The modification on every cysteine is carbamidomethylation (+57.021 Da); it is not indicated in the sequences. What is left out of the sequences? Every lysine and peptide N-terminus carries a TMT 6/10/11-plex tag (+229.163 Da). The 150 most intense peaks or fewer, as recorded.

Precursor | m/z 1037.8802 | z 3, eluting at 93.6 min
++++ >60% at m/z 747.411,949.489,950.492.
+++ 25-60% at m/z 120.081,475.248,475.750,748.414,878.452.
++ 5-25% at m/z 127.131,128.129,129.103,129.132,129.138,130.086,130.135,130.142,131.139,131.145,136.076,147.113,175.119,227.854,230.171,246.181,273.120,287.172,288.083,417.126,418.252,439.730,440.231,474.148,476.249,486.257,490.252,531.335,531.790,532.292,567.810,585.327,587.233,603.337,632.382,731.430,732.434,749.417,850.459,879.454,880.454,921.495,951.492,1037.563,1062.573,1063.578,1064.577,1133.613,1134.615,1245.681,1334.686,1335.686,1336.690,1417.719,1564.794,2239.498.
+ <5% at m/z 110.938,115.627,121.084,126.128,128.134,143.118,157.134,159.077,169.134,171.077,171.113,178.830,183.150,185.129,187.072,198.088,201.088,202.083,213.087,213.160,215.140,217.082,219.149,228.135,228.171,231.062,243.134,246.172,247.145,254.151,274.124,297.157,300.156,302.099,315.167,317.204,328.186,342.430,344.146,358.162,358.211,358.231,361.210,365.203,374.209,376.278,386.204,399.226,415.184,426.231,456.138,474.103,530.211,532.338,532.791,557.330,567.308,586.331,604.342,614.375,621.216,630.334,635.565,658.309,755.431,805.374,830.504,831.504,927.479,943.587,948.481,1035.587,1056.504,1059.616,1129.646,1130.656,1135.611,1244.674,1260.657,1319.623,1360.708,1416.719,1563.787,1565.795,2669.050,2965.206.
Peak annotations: b7+ 949.489 | b5+ 747.411 | b7+ isotope 950.492 | b5+ isotope 748.414 | b6+ 878.452 | imm F 120.081 | b8+ isotope 1063.578 | b8+ 1062.573 | b7+ 2nd isotope 951.492 | b6+ isotope 879.454 | b12+ isotope 1335.686 | b12+ 1334.686 | b3+ 531.335 | b9+ 1133.613 | int(ASGG) 273.120 | reporter 128.129 | b5+ 2nd isotope 749.417 | reporter 127.131 | tag ion 230.171 | reporter 130.142 | b9+ isotope 1134.615 | b2+ 418.252 | reporter 131.139 | reporter 130.135 | b12+ 2nd isotope 1336.690 | a7+ 921.495 | b6+ 2nd isotope 880.454 | b4+ 632.382 | reporter 129.138 | reporter 129.132 | b8+ 2nd isotope 1064.577 | reporter 131.145 | int(GDD) 288.083 | int(DDAD) 417.126 | a6+ 850.459 | int(VF) 247.145 | int(ADL) 300.156 | y4-H2O++ 358.211 | int(VF-CO) 219.149 | int(DADL) 415.184 | b9+ 2nd isotope 1135.611 | int(SGG) 202.083 | int(AI) 185.129 | int(GI-CO) 143.118 | int(AI-CO) 157.134 | int(DDA) 302.099 | int(IV) 213.160 | int(SGGI) 315.167 | reporter 126.128 | imm F isotope 121.084 | reporter 128.134 | int(TL) 215.140 | int(ADLV) 399.226 | int(AS) 159.077 | int(LE) 243.134 | int(TD) 217.082 | int(ASGG) isotope 274.124 | b3+ isotope 532.338 | int(GGI) 228.135 | b1+ 317.204 | y3-H2O+ 358.162 | int(DA) 187.072 | int(DD) 231.062 | int(GI) 171.113 | b4-H2O+ 614.375 | int(DLV) 328.186
Matches:
1. STLTDMAIASGGIVFGDDADLVKLED (prob. 0.90)
Intensity explained: 61%
Protein: Heat shock protein 60A (Hsp60A, O02649)
Organism: Drosophila melanogaster
Precursor neutral mass: 3110.619 Da
Cleavage: one end was not made by the enzyme
Residues whose order the peaks leave open: S10-G12, I13-D26

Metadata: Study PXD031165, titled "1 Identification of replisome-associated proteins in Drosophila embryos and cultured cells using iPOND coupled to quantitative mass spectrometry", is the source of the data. The sample under study is from Drosophila melanogaster. Experimental condition: extract: iPOND streptavidin pull-down of EdU-labelled nascent chromatin; multiplexed conditions: EdU pulse and thymidine chase replicates. Digestion: trypsin. Peptides were fragmented with HCD.